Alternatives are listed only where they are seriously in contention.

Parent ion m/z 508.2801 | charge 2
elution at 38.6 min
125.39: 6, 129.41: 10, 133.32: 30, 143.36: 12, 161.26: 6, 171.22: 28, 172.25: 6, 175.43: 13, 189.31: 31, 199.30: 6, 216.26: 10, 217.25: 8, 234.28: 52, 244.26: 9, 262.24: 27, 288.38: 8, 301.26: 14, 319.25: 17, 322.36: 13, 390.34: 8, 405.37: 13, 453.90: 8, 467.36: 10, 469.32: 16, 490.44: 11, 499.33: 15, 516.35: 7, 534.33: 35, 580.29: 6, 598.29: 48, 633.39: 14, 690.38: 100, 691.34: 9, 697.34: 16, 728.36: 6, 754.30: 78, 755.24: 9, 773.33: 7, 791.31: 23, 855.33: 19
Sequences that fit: unknown

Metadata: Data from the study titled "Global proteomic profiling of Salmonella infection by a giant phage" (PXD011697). The specimen is from Salmonella phage SPN3US. Sample conditions: material: cells; medium: M9CA medium with glucose. For digestion, trypsin was used. Recorded on Orbitrap Fusion Lumos. MS2 resolution: low (0.5 m/z tolerance).